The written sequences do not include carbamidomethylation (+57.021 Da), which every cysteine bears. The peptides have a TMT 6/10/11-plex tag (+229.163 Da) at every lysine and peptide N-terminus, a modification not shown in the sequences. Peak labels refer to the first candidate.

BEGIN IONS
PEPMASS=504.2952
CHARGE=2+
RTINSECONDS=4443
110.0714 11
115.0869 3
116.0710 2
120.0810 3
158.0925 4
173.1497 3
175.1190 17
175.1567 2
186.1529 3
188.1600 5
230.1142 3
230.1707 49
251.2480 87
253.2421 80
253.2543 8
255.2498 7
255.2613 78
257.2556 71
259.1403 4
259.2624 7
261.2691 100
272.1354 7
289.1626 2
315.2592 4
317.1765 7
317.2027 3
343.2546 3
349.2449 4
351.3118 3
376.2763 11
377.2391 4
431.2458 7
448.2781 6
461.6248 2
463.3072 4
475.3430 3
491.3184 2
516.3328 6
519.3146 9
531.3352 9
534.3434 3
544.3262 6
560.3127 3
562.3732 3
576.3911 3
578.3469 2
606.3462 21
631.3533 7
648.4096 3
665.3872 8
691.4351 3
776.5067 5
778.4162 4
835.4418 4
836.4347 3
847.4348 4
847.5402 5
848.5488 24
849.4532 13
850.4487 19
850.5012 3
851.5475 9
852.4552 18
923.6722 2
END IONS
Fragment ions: 120.0810 immonium F; 158.0925 y(1)-NH3; 175.1190 y(1); 230.1707 cleaved tag; 272.1354 y(2)-NH3; 289.1626 y(2); 349.2449 a(1); 377.2391 b(1); 448.2781 b(2); 491.3184 a(3); 519.3146 b(3); 560.3127 y(5); 578.3469 a(4); 606.3462 b(4); 631.3533 y(6)
Possible identities:
  FAASINR (highly likely, 90%)
Modifications: only the fixed ones
Formula: C42[13C]4H75N12[15N]O12
Mass error: -0.4 ppm
Intensity explained: 17%
Bond coverage: 6 of 6
Order not shown by the fragments: none

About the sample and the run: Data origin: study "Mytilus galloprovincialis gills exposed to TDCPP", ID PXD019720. The material is from Mytilus galloprovincialis. Experimental condition: run type: fraction series; material: gills; mixed conditions: control, solvent control (acetone) and TDCPP 10 µg/L at 7 and 28 days; extract: high pH reversed-phase peptide fraction; fraction: fraction 7. Enzyme used for proteolysis: trypsin. What were the spectra measured on? LTQ Orbitrap Elite.